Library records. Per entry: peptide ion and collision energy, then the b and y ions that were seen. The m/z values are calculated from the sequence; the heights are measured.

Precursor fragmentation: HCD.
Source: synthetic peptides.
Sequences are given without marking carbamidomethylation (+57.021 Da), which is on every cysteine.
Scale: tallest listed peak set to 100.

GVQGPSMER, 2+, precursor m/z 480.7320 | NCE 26
pk 157.097 22 = b(2)
pk 175.119 7 = y(1)
pk 285.156 16 = b(3)
pk 304.162 14 = y(2)
pk 310.147 10 = y(5) 2+
pk 342.177 9 = b(4)
pk 402.687 22 = y(7) 2+
pk 435.202 8 = y(3)
pk 522.234 4 = y(4)
pk 619.287 39 = y(5)
pk 676.308 100 = y(6)
pk 786.345 2 = b(8)
pk 804.367 38 = y(7)

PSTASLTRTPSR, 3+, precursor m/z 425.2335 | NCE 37
pk 175.119 61 = y(1)
pk 185.092 9 = b(2)
pk 262.151 3 = y(2)
pk 359.204 18 = y(3)
pk 415.746 5 = y(7) 2+
pk 459.262 14 = y(8) 2+
pk 460.251 12 = y(4)
pk 494.780 17 = y(9) 2+
pk 545.304 35 = y(10) 2+
pk 550.291 3 = b(11) 2+
pk 588.820 100 = y(11) 2+
pk 658.341 3 = b(7)
pk 717.400 4 = y(6)
pk 814.442 6 = b(8)
pk 915.489 2 = b(9)

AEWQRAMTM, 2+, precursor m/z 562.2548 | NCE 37
pk 150.058 70 = y(1)
pk 201.087 35 = b(2)
pk 251.106 54 = y(2)
pk 336.167 4 = b(5) 2+
pk 371.685 3 = b(6) 2+
pk 387.166 4 = b(3)
pk 515.225 2 = b(4)
pk 609.285 37 = y(5)
pk 671.326 37 = b(5)
pk 737.343 60 = y(6)
pk 742.363 35 = b(6)
pk 873.404 23 = b(7)
pk 923.423 100 = y(7)
pk 974.451 4 = b(8)
pk 1052.465 4 = y(8)

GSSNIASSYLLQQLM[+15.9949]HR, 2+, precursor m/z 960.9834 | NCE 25
pk 175.119 28 = y(1)
pk 312.178 21 = y(2)
pk 346.136 21 = b(4)
pk 459.213 47 = y(3)
pk 530.257 8 = b(6)
pk 572.297 27 = y(4)
pk 617.289 7 = b(7)
pk 696.359 22 = y(11) 2+
pk 700.356 41 = y(5)
pk 788.419 8 = y(13) 2+
pk 828.414 63 = y(6)
pk 888.957 20 = y(15) 2+
pk 941.499 67 = y(7)
pk 980.468 20 = b(10)
pk 1054.583 33 = y(8)
pk 1093.552 8 = b(11)
pk 1217.646 33 = y(9)
pk 1304.678 40 = y(10)
pk 1349.670 8 = b(13)
pk 1391.710 61 = y(11)
pk 1462.747 100 = y(12)
pk 1746.848 7 = b(16)

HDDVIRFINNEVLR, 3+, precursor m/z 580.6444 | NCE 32
pk 175.119 10 = y(1)
pk 253.093 15 = b(2)
pk 368.120 4 = b(3)
pk 368.690 3 = b(6) 2+
pk 387.271 4 = y(3)
pk 442.225 1 = b(7) 2+
pk 467.188 4 = b(4)
pk 498.767 2 = b(8) 2+
pk 555.788 2 = b(9) 2+
pk 612.810 4 = b(10) 2+
pk 630.357 3 = y(5)
pk 637.372 6 = y(10) 2+
pk 677.331 12 = b(11) 2+
pk 686.907 22 = y(11) 2+
pk 726.865 4 = b(12) 2+
pk 744.420 52 = y(12) 2+
pk 801.934 100 = y(13) 2+
pk 857.484 3 = y(7)
pk 1004.552 4 = y(8)

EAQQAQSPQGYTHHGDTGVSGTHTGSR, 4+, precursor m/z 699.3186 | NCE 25
pk 329.146 11 = b(3)
pk 457.204 11 = b(4)
pk 528.241 21 = b(5)
pk 609.610 11 = y(18) 3+
pk 684.647 89 = y(20) 3+
pk 713.658 100 = y(21) 3+
pk 743.332 11 = b(7)
pk 756.344 84 = y(22) 3+
pk 780.023 89 = y(23) 3+
pk 822.710 37 = y(24) 3+
pk 1026.468 16 = y(20) 2+